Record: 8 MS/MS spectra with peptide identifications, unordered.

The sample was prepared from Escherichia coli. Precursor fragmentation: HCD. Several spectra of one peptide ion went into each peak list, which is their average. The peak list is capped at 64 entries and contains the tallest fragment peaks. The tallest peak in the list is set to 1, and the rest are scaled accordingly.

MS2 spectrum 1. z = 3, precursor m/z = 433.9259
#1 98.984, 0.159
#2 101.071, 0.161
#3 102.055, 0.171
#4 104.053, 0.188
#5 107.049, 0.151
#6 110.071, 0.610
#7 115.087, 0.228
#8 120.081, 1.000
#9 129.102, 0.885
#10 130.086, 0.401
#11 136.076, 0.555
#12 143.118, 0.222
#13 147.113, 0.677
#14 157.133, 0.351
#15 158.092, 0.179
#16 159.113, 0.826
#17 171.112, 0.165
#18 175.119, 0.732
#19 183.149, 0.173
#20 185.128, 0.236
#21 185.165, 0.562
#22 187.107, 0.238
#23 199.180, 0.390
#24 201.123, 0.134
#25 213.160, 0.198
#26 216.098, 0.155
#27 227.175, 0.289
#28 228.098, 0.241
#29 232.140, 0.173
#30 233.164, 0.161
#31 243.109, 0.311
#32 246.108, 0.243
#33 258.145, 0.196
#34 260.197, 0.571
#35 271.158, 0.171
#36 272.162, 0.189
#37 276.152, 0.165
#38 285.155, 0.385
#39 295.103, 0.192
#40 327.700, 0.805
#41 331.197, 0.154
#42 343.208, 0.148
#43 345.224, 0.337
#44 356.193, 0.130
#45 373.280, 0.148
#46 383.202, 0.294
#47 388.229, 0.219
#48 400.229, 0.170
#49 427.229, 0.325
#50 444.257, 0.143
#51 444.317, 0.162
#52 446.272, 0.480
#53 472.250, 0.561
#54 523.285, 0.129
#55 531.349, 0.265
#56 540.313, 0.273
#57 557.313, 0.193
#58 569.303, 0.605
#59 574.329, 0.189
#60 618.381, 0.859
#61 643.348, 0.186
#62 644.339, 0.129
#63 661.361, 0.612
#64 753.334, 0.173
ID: SVREPLSSAILK
Estimated probability: 99%
Calculated mass: 1298.7558 Da | Intensity explained: 39%
Fragment matches: 102.055 -> E immonium, 129.102 -> y1-H2O, 130.086 -> y1-NH3, 147.113 -> y1, 159.113 -> a2, 187.107 -> b2, 228.098 -> int(SSA-H2O), 246.108 -> int(SSA), 260.197 -> y2, 272.162 -> int(SAI), 276.152 -> b5-H2O²⁺, 285.155 -> b5²⁺, 343.208 -> b3, 373.280 -> y3, 383.202 -> int(REP), 444.257 -> a4, 444.317 -> y4, 472.250 -> b4, 531.349 -> y5, 569.303 -> b5, 618.381 -> y6

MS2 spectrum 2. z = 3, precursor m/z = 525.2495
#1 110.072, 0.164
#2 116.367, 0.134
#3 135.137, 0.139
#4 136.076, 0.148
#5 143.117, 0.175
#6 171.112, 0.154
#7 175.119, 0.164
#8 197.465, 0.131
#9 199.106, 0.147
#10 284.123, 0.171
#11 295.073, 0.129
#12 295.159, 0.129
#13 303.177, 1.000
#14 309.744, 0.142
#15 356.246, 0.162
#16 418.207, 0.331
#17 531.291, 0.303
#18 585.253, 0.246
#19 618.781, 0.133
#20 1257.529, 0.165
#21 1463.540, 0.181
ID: TPADEALDTELN(deam)QR
Estimated probability: 90%
Calculated mass: 1572.7267 Da | Intensity explained: 57%
Fragment matches: 171.112 -> a2, 175.119 -> y1, 199.106 -> b2, 284.123 -> int(PAD), 303.177 -> y2, 418.207 -> y3, 531.291 -> y4, 585.253 -> b6

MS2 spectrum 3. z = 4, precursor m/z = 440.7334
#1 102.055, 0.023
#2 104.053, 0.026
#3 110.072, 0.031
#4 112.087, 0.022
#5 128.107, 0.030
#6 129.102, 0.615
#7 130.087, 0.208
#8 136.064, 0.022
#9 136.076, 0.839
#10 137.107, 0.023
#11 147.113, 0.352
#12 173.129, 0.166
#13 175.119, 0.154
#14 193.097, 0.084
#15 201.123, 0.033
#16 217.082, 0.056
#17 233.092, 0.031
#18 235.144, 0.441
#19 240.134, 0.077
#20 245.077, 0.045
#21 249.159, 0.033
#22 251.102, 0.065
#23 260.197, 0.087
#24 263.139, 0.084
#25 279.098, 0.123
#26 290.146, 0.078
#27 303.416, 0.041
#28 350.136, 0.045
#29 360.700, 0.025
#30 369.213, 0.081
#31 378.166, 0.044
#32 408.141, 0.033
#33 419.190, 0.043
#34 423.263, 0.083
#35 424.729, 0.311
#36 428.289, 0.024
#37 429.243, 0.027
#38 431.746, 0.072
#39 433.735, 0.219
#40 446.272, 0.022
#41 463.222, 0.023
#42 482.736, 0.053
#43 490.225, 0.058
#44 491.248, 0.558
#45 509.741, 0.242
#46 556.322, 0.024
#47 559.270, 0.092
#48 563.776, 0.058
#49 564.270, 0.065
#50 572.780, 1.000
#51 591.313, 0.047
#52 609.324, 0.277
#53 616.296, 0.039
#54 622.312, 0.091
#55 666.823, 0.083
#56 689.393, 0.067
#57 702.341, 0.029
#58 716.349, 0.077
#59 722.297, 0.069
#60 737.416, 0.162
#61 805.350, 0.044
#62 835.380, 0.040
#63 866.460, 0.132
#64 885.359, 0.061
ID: TVKVTNVGRPSMAEDR
Estimated probability: 90%
Calculated mass: 1758.9047 Da | Intensity explained: 15%
Fragment matches: 102.055 -> E immonium, 104.053 -> M immonium, 112.087 -> R-NH3 immonium, 173.129 -> a2, 175.119 -> y1, 201.123 -> b2, 290.146 -> y2, 419.190 -> y3, 428.289 -> b4, 490.225 -> y4, 509.741 -> y9²⁺, 559.270 -> y10²⁺, 616.296 -> y11²⁺, 666.823 -> y12²⁺, 716.349 -> y13²⁺, 805.350 -> y7

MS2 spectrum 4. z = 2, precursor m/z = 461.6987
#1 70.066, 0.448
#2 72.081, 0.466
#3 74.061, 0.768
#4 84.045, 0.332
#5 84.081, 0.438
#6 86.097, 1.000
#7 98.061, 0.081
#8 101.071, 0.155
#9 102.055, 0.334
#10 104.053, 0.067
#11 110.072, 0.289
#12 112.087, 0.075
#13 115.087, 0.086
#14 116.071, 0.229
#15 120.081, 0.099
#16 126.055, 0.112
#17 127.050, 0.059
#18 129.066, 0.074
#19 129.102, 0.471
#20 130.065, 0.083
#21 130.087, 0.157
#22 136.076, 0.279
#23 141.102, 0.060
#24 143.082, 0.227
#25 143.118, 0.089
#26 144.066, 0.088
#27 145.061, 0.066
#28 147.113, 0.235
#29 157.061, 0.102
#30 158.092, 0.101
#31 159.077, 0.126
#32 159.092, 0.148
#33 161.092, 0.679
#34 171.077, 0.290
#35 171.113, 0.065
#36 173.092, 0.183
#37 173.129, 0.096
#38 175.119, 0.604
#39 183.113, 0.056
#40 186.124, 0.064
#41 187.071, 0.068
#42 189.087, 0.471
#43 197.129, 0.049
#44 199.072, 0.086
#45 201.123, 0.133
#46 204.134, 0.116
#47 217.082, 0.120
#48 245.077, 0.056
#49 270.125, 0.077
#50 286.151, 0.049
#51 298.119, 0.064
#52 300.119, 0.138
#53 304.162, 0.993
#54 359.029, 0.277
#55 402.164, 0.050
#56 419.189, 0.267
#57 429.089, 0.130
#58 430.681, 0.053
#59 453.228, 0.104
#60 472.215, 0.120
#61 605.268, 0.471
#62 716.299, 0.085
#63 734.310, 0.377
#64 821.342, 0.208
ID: TSEWDER
Estimated probability: 99%
Calculated mass: 921.3828 Da | Intensity explained: 48%
Fragment matches: 74.061 -> a1, 84.045 -> E-H2O immonium, 102.055 -> E immonium, 112.087 -> R-NH3 immonium, 158.092 -> y1-NH3, 159.092 -> W immonium, 161.092 -> a2, 171.077 -> b2-H2O, 175.119 -> y1, 189.087 -> b2, 199.072 -> int(SE-H2O), 217.082 -> int(SE), 245.077 -> int(DE), 286.151 -> y2-H2O, 300.119 -> b3-H2O, 304.162 -> y2, 402.164 -> y3-NH3, 419.189 -> y3, 605.268 -> y4, 716.299 -> y5-H2O, 734.310 -> y5, 821.342 -> y6

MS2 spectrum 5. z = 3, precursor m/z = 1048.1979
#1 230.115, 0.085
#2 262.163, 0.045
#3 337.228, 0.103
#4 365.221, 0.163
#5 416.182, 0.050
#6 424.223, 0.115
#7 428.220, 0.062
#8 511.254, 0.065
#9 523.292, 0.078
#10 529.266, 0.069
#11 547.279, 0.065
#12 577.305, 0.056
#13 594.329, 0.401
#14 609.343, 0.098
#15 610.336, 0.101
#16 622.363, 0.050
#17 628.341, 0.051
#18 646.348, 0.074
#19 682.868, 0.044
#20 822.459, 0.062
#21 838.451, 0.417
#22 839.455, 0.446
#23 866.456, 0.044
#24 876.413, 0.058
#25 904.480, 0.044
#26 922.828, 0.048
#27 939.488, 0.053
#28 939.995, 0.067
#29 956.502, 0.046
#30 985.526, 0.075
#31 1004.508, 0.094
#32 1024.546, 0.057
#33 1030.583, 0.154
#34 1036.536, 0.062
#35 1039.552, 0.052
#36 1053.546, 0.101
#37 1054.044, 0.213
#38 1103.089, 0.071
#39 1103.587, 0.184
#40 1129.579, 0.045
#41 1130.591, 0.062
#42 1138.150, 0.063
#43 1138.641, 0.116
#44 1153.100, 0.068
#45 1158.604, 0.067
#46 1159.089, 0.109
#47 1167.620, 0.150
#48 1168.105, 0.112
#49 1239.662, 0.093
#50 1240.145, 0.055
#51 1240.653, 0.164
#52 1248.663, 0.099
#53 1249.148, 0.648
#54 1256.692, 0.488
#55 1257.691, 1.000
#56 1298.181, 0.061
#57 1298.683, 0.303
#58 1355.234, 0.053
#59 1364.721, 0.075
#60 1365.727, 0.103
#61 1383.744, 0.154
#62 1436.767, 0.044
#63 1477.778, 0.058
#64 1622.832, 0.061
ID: TSSTGLVYQVVEAGKGEAPKDSDTVVVN(deam)YK
Estimated probability: 95%
Calculated mass: 3141.5718 Da | Intensity explained: 39%
Fragment matches: 416.182 -> b5-H2O, 428.220 -> int(PKDS), 529.266 -> b6-H2O, 547.279 -> b6, 628.341 -> b7-H2O, 646.348 -> b7, 904.480 -> y17²⁺, 939.995 -> y18²⁺, 956.502 -> y27³⁺, 985.526 -> y28³⁺, 1004.508 -> y19²⁺, 1036.536 -> b10, 1054.044 -> y20²⁺, 1103.089 -> b22²⁺, 1103.587 -> y21²⁺, 1158.604 -> y22-H2O²⁺, 1159.089 -> y22-NH3²⁺, 1167.620 -> y22²⁺, 1168.105 -> y22²⁺ isotope, 1240.145 -> y23-H2O²⁺, 1240.653 -> y23-NH3²⁺, 1249.148 -> y23²⁺, 1298.683 -> y24²⁺, 1355.234 -> y25²⁺, 1365.727 -> y12, 1383.744 -> y26²⁺, 1436.767 -> y13, 1477.778 -> y28²⁺, 1622.832 -> y15

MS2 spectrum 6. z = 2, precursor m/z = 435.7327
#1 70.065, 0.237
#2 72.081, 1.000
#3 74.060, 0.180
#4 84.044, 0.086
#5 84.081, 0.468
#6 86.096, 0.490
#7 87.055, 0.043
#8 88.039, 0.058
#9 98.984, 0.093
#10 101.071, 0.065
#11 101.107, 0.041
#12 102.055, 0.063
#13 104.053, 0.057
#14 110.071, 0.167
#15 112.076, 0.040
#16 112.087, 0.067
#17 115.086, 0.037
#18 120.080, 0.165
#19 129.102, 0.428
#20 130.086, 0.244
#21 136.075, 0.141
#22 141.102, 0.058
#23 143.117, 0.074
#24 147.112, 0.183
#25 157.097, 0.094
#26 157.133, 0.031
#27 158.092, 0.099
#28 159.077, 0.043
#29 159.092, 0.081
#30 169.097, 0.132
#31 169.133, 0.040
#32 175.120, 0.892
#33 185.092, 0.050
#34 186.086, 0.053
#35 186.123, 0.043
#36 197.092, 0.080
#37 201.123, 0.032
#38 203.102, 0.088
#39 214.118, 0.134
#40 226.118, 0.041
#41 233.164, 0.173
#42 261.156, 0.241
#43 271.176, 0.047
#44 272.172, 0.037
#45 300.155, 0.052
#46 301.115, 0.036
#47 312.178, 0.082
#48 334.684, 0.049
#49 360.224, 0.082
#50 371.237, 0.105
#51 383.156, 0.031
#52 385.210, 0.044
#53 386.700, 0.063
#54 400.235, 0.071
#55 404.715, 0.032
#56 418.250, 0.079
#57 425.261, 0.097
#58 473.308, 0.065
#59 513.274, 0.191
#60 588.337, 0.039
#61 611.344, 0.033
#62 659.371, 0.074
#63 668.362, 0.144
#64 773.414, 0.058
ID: TTGWIHR
Estimated probability: 99%
Calculated mass: 869.4508 Da | Intensity explained: 31%
Fragment matches: 74.060 -> a1, 86.096 -> L/I immonium, 110.071 -> H immonium, 112.087 -> R-NH3 immonium, 158.092 -> y1-NH3, 159.092 -> W immonium, 175.120 -> y1, 185.092 -> b2-H2O, 203.102 -> b2, 312.178 -> y2, 334.684 -> y5²⁺, 385.210 -> y6²⁺, 425.261 -> y3, 611.344 -> y4, 668.362 -> y5

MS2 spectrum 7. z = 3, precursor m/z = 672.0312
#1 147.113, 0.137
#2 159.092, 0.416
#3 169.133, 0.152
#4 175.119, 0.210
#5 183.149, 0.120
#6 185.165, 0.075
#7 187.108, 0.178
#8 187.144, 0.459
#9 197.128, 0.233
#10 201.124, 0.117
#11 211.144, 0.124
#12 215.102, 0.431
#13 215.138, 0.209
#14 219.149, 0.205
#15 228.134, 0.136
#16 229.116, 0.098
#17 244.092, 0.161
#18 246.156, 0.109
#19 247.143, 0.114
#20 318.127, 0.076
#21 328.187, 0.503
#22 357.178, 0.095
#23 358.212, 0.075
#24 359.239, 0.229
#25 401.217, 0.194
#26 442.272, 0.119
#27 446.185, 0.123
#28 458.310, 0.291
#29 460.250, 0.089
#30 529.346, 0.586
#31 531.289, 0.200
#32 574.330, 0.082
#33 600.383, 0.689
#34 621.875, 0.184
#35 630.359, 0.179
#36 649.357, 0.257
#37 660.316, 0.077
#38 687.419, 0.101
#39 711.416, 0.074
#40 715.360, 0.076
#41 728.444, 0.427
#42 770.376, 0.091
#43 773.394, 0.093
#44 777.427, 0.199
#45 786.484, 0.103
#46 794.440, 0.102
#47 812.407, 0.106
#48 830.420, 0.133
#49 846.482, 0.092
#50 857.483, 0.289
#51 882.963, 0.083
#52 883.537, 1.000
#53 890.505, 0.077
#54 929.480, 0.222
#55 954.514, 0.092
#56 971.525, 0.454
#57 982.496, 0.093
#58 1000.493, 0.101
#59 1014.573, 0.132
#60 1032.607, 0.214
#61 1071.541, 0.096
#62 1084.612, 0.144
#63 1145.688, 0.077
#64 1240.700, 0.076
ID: TLWMQLGVIN(deam)EQAAVLAR
Estimated probability: 99%
Calculated mass: 2013.0717 Da | Intensity explained: 48%
Fragment matches: 159.092 -> W immonium, 175.119 -> y1, 187.144 -> a2, 197.128 -> b2-H2O, 201.124 -> int(IN(deam)-CO), 215.138 -> b2, 229.116 -> int(IN(deam)), 246.156 -> y2, 318.127 -> int(WM), 328.187 -> int(VIN(deam)), 359.239 -> y3, 401.217 -> b3, 446.185 -> int(WMQ), 458.310 -> y4, 529.346 -> y5, 600.383 -> y6, 660.316 -> b5, 711.416 -> y7-NH3, 728.444 -> y7, 773.394 -> b6, 812.407 -> b7-H2O, 830.420 -> b7, 857.483 -> y8, 929.480 -> b8

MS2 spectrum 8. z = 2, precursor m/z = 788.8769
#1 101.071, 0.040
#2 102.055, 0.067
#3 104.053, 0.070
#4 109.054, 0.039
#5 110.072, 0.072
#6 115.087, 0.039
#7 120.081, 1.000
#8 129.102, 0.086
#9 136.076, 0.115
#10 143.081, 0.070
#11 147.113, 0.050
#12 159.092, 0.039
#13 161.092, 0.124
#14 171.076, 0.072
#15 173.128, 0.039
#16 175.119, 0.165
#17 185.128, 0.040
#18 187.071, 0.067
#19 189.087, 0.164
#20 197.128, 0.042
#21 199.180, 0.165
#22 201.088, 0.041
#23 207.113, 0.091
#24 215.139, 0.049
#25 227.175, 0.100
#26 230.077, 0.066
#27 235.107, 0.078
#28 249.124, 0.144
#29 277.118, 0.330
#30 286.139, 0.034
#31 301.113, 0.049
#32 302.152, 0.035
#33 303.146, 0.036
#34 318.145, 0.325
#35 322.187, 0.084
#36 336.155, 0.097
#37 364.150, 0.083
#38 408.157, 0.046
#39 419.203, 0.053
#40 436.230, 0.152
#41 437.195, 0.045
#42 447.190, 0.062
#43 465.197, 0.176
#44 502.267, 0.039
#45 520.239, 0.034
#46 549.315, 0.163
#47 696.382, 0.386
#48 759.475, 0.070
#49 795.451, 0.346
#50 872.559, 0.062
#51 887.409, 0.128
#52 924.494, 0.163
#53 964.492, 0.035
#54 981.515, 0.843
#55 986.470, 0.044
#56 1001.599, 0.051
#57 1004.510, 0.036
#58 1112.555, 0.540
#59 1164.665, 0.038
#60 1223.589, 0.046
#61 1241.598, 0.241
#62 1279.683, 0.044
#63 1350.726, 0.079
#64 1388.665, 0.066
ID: TSFEMGEVFLNFR
Estimated probability: 99%
Calculated mass: 1575.7392 Da | Intensity explained: 77%
Fragment matches: 102.055 -> E immonium, 104.053 -> M immonium, 120.081 -> F immonium, 161.092 -> a2, 171.076 -> b2-H2O, 175.119 -> y1, 187.071 -> int(GE), 189.087 -> b2, 207.113 -> int(SF-CO), 235.107 -> int(SF), 249.124 -> int(FE-CO), 277.118 -> int(FE), 286.139 -> int(GEV), 318.145 -> b3-H2O, 322.187 -> y2, 336.155 -> b3, 364.150 -> int(SFE), 408.157 -> int(FEM), 419.203 -> y3-NH3, 436.230 -> y3, 447.190 -> b4-H2O, 465.197 -> b4, 549.315 -> y4, 696.382 -> y5, 795.451 -> y6, 924.494 -> y7, 964.492 -> y8-NH3, 981.515 -> y8, 1112.555 -> y9, 1223.589 -> y10-H2O, 1241.598 -> y10, 1388.665 -> y11